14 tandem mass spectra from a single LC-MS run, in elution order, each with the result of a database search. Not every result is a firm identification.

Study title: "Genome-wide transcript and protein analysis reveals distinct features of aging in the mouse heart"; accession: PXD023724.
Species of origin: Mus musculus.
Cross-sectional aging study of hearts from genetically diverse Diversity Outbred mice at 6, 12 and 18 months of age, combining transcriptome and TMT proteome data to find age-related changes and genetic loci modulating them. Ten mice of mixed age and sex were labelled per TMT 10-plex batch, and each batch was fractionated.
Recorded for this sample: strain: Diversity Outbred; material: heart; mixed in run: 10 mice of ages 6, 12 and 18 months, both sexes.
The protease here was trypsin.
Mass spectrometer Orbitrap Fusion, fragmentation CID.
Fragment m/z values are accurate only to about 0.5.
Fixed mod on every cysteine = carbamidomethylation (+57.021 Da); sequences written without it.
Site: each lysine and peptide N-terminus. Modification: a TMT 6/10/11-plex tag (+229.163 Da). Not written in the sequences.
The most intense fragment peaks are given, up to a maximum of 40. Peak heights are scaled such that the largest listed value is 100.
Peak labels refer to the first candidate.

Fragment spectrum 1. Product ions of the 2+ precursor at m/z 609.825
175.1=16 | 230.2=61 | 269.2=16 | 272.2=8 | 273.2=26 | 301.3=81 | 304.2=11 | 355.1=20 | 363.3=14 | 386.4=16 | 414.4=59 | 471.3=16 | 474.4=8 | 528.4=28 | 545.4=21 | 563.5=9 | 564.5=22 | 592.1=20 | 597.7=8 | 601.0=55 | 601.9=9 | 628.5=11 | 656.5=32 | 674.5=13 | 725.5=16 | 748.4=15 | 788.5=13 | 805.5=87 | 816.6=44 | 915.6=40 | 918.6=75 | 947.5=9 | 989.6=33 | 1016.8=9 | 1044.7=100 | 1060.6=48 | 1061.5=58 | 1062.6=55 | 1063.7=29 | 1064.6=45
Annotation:
- y1, 175.1
- y2, 304.2
- y4, 563.5
- y6, 748.4
- y7, 805.5
- y8, 918.6
- b1, 301.3
- b2, 414.4
- b3, 471.3
- b4, 528.4
- b5, 656.5
- b6, 816.6
- b7, 915.6
- b8, 1044.7
- y4-H2O, 545.4
- a2, 386.4
- a5, 628.5
- a1 or y4-H2O 2+, 273.2
- precursor-H2O 2+, 601.0
Hits:
1. ALGGQCVER - secure
Calculated monoisotopic mass: 1217.6389 Da
Intensity explained: 59%
Cleavage: one end was not made by the enzyme

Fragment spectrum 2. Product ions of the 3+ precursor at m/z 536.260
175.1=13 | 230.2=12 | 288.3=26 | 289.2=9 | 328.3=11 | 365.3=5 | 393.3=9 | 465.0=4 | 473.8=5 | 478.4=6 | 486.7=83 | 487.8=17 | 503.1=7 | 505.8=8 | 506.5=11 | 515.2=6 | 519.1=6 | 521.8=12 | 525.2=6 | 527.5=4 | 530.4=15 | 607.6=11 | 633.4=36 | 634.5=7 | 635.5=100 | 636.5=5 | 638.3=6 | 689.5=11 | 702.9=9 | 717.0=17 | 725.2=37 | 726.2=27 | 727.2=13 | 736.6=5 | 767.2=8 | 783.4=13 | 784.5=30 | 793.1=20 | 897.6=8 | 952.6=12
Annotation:
- y1, 175.1
- y6, 633.4
- y7, 784.5
- y9 2+, 486.7
- b1, 393.3
- b2, 506.5
- b3, 635.5
- b4, 736.6
- b11 2+, 717.0
- a1, 365.3
- precursor-H2O 3+, 530.4
- y6 M+1, 634.5
- b3 M+1, 636.5
Hits:
1. YIETSELCGGAR and a sodium ion in place of a proton (+21.982 Da), position not fixed by the fragments - probable

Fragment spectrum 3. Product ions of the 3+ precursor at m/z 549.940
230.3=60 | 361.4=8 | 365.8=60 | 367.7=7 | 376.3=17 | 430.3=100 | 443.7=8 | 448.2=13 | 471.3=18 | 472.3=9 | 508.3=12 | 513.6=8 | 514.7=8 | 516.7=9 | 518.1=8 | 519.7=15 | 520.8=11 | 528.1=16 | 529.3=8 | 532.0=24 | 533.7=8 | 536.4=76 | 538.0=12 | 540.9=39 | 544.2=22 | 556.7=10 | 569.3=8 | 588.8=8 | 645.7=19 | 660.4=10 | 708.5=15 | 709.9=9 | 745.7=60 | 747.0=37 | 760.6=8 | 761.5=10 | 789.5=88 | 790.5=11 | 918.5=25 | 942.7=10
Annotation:
- y1, 376.3
- y2, 536.4
- y4 2+, 365.8
- y5 2+, 430.3
- b1, 361.4
- b2, 448.2
- b4, 660.4
- b5, 789.5
- b6, 918.5
- b8 2+, 556.7
- precursor-H2O 3+, 544.2
- b5 M+1, 790.5
Hits:
1. MSVIEEGDCK and a sodium ion in place of a proton (+21.982 Da), position not fixed by the fragments - probable

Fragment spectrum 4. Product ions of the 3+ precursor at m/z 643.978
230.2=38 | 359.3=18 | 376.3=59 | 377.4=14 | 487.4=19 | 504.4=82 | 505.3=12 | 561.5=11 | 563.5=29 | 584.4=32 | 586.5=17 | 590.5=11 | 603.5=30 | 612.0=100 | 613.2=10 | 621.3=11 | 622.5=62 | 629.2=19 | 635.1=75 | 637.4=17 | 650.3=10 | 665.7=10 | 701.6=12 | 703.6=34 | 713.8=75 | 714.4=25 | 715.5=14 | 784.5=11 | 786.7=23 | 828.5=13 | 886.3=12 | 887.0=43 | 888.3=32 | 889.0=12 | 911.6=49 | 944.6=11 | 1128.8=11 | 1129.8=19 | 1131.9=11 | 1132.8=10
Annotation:
- y1, 376.3
- y2, 504.4
- y11 2+, 786.7
- b1, 359.3
- b3, 561.5
- b8 2+, 563.5
- b10 2+, 713.8
- y1 M+1, 377.4
- y2 M+1, 505.3
Hits:
1. EMAPNMAEWDQK plus a sodium ion in place of a proton (+21.982 Da), site not determined - uncertain

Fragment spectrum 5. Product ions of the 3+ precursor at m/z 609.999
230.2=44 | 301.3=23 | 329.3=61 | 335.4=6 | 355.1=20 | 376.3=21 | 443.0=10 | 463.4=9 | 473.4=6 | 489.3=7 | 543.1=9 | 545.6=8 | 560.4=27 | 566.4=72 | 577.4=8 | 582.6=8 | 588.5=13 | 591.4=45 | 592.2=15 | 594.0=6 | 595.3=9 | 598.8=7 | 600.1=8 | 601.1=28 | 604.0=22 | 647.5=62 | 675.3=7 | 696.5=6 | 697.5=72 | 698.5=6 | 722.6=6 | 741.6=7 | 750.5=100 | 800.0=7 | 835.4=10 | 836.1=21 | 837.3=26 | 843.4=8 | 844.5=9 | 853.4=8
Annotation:
- y1, 376.3
- y2, 463.4
- y3, 560.4
- y4, 647.5
- y8 2+, 566.4
- y12 2+, 750.5
- b1, 329.3
- b5, 697.5
- b9 2+, 591.4
- y12-H2O 2+, 741.6
- a1, 301.3
- precursor-H2O 3+, 604.0
- b5 M+1, 698.5
Hits:
1. VPVGDSFLDSPSK plus a sodium ion in place of a proton (+21.982 Da), site not determined - probable

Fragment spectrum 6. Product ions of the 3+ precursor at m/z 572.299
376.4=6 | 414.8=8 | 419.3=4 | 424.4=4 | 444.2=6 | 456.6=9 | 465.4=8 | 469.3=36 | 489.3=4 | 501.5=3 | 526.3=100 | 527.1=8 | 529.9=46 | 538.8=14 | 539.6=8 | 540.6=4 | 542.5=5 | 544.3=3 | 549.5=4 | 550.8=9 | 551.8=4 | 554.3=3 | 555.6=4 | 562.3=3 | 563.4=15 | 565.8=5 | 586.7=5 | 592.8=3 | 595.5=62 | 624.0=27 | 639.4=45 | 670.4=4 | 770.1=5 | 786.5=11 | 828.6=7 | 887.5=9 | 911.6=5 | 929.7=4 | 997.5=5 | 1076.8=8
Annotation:
- y4, 469.3
- y5, 526.3
- y6, 639.4
- y7, 786.5
- y8, 887.5
- b6, 828.6
- b6 2+, 414.8
- b7, 929.7
- b7 2+, 465.4
- b8, 1076.8
- b8 2+, 538.8
- b9 2+, 595.5
- b10 2+, 624.0
- b7-H2O, 911.6
- b7-H2O 2+, 456.6
- b8-H2O 2+, 529.9
- y5 M+1, 527.1
Hits:
1. LAAEDVTFIGPDTH - probable
Calculated monoisotopic mass: 1713.8777 Da
Intensity explained: 77%
Cleavage: one end was not made by the enzyme

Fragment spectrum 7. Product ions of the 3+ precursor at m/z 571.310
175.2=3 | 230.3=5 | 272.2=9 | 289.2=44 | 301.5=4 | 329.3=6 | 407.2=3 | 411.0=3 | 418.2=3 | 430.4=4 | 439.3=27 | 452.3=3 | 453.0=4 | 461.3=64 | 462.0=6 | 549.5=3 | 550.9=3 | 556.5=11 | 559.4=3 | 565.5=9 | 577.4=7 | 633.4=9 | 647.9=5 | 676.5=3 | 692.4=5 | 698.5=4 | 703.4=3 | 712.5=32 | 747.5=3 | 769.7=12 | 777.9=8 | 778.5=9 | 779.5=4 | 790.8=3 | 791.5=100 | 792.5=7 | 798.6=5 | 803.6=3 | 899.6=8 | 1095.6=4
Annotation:
- y1, 175.2
- y2, 289.2
- y7 2+, 411.0
- y8 2+, 461.3
- y12 2+, 692.4
- b1, 329.3
- b2, 430.4
- b3, 577.4
- b4, 676.5
- b5, 791.5
- b11 2+, 712.5
- b12 2+, 769.7
- y2-NH3, 272.2
- y8-H2O 2+, 452.3
- b11-H2O 2+, 703.4
- a3, 549.5
- precursor-H2O 3+, 565.5
- b5 M+1, 792.5
Hits:
1. VTFVDTPGIIENR + a sodium ion in place of a proton (+21.982 Da) (site open) - probable

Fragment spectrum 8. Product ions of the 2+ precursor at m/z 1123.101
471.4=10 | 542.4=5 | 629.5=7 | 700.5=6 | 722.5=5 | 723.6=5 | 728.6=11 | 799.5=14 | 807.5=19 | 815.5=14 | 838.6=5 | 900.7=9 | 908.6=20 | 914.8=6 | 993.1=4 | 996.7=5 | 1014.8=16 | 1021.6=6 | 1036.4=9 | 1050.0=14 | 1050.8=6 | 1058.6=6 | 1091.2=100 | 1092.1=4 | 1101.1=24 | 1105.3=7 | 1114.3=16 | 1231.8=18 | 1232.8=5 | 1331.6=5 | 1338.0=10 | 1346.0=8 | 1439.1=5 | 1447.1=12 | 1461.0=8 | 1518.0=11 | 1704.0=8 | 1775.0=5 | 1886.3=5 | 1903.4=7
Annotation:
- y7, 807.5
- y8, 908.6
- y9, 1021.6
- y11, 1231.8
- y12, 1346.0
- y14, 1518.0
- y16, 1704.0
- y17, 1775.0
- b2, 471.4
- b3, 542.4
- b4, 629.5
- b5, 728.6
- b6, 799.5
- b7, 900.7
- b8, 1014.8
- b11, 1338.0
- b12, 1439.1
- b8-H2O, 996.7
- a5, 700.5
- precursor-H2O 2+, 1114.3
- y11 M+1, 1232.8
Hits:
1. IQASVATNPIITPVAQENQ and a sodium ion in place of a proton (+21.982 Da), position not fixed by the fragments - probable

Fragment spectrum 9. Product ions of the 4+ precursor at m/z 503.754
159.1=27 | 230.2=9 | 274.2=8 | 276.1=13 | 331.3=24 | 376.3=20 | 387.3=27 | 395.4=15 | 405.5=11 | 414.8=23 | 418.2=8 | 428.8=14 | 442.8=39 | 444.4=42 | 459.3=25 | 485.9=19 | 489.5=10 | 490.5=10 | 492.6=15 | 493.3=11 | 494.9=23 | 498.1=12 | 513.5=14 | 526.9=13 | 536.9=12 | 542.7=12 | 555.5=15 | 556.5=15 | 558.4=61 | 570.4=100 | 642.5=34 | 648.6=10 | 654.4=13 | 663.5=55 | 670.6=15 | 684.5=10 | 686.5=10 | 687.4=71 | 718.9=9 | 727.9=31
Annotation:
- y2, 274.2
- y3, 387.3
- y9 2+, 526.9
- y10 2+, 570.4
- y11 2+, 663.5
- y12 2+, 727.9
- b1, 331.3
- b2, 444.4
- b3, 558.4
- b4, 687.4
- imm. W, 159.1
Hits:
1. TLNEWSSQISPDLVR and a calcium ion in place of two protons (+37.947 Da), position not fixed by the fragments - probable

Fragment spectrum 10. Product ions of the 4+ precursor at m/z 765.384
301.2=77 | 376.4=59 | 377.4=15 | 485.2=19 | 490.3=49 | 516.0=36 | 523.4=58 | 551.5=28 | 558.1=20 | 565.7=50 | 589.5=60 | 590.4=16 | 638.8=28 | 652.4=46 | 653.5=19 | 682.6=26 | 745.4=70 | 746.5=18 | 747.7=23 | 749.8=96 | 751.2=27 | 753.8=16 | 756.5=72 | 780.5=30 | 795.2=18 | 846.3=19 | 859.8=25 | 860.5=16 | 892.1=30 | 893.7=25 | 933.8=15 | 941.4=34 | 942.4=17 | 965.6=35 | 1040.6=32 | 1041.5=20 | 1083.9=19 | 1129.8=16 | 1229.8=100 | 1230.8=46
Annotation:
- y1, 376.4
- y2, 523.4
- y3, 652.4
- y4, 780.5
- y5, 893.7
- y12 2+, 892.1
- y13 2+, 965.6
- b8 2+, 516.0
- b9, 1129.8
- b9 2+, 565.7
- b10 2+, 638.8
- b11 2+, 682.6
- b17 2+, 1083.9
- y1 M+1, 377.4
- y3 M+1, 653.5
Hits:
1. RIEGGSSNVFSMFEQTQIQEFK with a potassium ion in place of a proton (+37.956 Da) (unlocalised) - uncertain

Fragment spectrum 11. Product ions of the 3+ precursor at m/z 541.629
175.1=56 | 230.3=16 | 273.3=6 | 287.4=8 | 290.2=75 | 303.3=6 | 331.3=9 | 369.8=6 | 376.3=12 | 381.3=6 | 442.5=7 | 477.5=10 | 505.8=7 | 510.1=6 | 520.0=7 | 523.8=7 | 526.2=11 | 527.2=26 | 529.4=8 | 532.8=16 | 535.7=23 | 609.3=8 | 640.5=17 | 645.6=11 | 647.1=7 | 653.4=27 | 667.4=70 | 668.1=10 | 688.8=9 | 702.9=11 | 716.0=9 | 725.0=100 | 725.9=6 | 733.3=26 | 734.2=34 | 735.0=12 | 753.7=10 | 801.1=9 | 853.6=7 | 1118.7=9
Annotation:
- y1, 175.1
- y2, 290.2
- y11 2+, 647.1
- b1, 331.3
- b4, 640.5
- b5, 753.7
- b10 2+, 667.4
- b11 2+, 725.0
- y2-NH3, 273.3
- y5-NH3, 609.3
- b11-H2O 2+, 716.0
- a1, 303.3
- precursor-H2O 3+, 535.7
Hits:
1. TPVLLMLGQEDR, carrying a sodium ion in place of a proton (+21.982 Da) at an undetermined site - probable

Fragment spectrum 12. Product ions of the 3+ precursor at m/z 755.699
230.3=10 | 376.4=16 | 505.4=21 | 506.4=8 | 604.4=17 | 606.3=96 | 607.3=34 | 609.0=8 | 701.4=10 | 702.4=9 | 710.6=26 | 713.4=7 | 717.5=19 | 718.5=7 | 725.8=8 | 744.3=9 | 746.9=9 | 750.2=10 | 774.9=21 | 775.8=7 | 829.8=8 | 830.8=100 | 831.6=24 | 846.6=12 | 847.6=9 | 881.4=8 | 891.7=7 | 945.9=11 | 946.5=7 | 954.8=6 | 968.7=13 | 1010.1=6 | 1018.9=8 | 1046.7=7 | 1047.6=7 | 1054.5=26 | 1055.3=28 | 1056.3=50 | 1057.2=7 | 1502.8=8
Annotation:
- y1, 376.4
- y2, 505.4
- y3, 604.4
- y4, 717.5
- y5, 846.6
- y12 2+, 830.8
- b3, 606.3
- b10 2+, 710.6
- b11 2+, 774.9
- b13 2+, 881.4
- b14 2+, 945.9
- b5-H2O, 744.3
- b10-H2O 2+, 701.4
- y2 M+1, 506.4
- b3 M+1, 607.3
- y4 M+1, 718.5
Hits:
1. TCDGVQCAFEELVEK plus a sodium ion in place of a proton (+21.982 Da), site not determined - uncertain

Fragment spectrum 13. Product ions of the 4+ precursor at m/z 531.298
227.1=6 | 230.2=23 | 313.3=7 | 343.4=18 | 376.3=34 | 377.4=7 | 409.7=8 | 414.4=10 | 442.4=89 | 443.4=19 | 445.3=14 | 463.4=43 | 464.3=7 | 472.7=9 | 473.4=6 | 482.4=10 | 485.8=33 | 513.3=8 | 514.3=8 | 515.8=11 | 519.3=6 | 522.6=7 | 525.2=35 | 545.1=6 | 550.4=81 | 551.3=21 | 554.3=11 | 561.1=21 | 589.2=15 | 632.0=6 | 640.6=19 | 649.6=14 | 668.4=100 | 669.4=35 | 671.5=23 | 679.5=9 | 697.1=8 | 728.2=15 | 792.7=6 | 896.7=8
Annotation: no ion series assigned
Hits: unidentified

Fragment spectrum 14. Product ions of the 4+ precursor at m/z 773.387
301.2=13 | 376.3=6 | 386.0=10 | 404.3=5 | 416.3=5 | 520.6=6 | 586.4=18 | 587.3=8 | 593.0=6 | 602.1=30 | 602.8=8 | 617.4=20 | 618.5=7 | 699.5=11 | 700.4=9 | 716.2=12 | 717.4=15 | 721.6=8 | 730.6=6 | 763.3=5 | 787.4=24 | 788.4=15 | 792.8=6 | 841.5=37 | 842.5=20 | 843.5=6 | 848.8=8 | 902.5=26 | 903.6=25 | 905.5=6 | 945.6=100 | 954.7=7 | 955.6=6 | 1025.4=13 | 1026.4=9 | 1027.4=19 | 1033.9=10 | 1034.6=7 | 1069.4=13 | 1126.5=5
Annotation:
- y3, 404.3
- y5, 617.4
- y7, 787.4
- y8, 902.5
- y10 2+, 602.1
- y17 2+, 1033.9
- y18 2+, 1069.4
- b3, 586.4
- b4, 699.5
- b5 2+, 386.0
- b6, 841.5
- b7, 954.7
- a1, 301.2
- y12 2+ or y6, 716.2
- b3 M+1, 587.3
- y5 M+1, 618.5
- y7 M+1, 788.4
- b6 M+1, 842.5
Hits:
1. VEQIAAIAQELNELDYHDAVNVNDR + a sodium ion in place of a proton (+21.982 Da) (site open) - probable